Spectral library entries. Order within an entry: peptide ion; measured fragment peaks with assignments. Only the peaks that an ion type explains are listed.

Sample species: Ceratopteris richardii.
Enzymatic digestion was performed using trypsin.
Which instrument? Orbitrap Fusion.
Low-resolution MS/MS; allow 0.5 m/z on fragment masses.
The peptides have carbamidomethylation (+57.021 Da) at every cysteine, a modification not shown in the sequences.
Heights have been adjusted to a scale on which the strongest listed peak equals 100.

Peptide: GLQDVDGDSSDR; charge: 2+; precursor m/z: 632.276
272.2 2.6% <y2-H2O>
299.2 6.6% <b3>
377.1 5.1% <y3>
414.1 9.8% <b4>
464.2 23.7% <y4>
465.2 3.9% <y4+i>
485.3 6.2% <a5>
495.3 8.8% <b5-H2O>
513.3 45.3% <b5>
514.2 12.7% <b5+i>
538.3 17.7% <y10-H2O^2>
547.4 75.6% <y10^2>
579.2 6.2% <y5>
580.3 2.2% <y5+i>
610.2 6.6% <b6-H2O>
623.5 46.5% <precursor-H2O^2>
685.4 3.9% <b7>
733.2 4.0% <y7-H2O>
751.2 100.0% <y7>
752.2 24.3% <y7+i>
800.4 6.9% <b8>
850.3 15.7% <y8>
851.3 6.7% <y8+i>
887.4 7.2% <b9>
965.3 38.7% <y9>
966.3 14.9% <y9+i>
974.4 2.0% <b10>
1089.5 1.8% <b11>
1093.4 5.5% <y10>
1094.5 2.8% <y10+i>
Conf.: firm, 99%

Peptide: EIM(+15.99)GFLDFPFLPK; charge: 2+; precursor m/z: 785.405
429.2 33.6% <b4-H2O>
576.2 46.3% <b5-H2O>
577.2 21.5% <b5-H2O+i>
594.2 24.8% <b5>
601.4 83.7% <y5>
602.3 38.6% <y5+i>
664.7 100.0% <y11^2>
689.3 41.8% <b6-H2O>
748.5 50.2% <y6>
749.5 28.8% <y6+i>
776.6 74.4% <precursor-H2O^2>
863.5 92.7% <y7>
976.6 98.6% <y8>
977.6 64.7% <y8+i>
1123.7 23.3% <y9>
1309.7 52.6% <y11-H2O>
1326.6 44.9% <b11>
1327.7 70.7% <y11>
1328.8 35.0% <y11+i>
Conf.: firm, 99%

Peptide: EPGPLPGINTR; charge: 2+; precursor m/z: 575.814
363.0 2.8% <b4-H2O>
390.2 4.5% <y3>
391.2 1.1% <y3+i>
462.8 19.7% <y9^2>
476.1 30.5% <b5-H2O>
477.1 9.1% <b5-H2O+i>
560.3 4.6% <y5>
563.3 2.5% <a6>
566.4 19.8% <precursor-H2O^2>
657.2 100.0% <y6>
658.1 31.9% <y6+i>
Conf.: firm, 99%